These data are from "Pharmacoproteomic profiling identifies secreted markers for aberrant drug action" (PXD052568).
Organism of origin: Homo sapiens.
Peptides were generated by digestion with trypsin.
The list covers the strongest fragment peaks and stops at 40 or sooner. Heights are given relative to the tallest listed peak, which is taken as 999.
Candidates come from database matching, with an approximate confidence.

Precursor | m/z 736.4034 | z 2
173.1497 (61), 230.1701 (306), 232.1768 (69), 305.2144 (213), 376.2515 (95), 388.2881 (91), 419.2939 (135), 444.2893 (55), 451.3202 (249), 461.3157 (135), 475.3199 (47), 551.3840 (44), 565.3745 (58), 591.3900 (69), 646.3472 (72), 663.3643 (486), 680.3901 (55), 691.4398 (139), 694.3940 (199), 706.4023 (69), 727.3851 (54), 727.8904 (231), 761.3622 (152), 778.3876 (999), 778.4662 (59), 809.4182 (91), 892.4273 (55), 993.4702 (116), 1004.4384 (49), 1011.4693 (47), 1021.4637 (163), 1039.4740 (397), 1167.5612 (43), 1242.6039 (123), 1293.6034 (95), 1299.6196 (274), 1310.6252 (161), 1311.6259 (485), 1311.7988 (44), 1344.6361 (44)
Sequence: [TMTpro]-RSDDNEK[TMTpro] [0.99]
Monoisotopic mass: 1470.7924 Da
Precursor error: -0.1 ppm
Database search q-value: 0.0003
From protein: Adenylate kinase 2, mitochondrial (AK2, P54819)
Location: 175-181
Precursor neutral mass: 1470.792 Da
Order not fixed by the main ion series: S2-D3
Ion assignments: 778.3876: b4, 663.3643: b3, 694.3940: y3, 1021.4637: b6, 761.3622: b4-NH3, 993.4702: y6-H2O, 809.4182: y4, 892.4273: b5, 727.3851: p-H2O(2+), 1004.4384: b6-NH3, 1011.4693: y6